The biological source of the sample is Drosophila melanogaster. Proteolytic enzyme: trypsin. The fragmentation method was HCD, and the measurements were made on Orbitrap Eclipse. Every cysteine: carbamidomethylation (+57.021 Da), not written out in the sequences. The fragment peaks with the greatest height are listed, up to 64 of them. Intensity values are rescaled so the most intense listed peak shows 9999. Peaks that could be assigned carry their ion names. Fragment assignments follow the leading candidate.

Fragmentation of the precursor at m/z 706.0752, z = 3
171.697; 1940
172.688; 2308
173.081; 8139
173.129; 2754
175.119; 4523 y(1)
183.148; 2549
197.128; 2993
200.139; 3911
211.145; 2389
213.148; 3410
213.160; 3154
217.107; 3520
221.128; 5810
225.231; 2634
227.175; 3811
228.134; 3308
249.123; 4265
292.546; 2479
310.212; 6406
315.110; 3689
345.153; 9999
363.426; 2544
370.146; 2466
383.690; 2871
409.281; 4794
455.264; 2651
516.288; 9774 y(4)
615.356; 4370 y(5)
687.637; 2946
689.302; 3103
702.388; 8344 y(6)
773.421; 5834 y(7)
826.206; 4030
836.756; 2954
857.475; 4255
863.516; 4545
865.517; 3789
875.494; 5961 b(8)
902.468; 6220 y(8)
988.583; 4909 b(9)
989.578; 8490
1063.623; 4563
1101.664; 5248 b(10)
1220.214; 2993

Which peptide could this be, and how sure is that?
DLPLHVSLILLEASVLNNR (confidence 99%)

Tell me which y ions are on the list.
y1, y4, y5, y6, y7 and y8.

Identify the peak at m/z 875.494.
m/z 875.494 is due to b(8), that is, the first 8 residues (DLPLHVSL), charge 1+.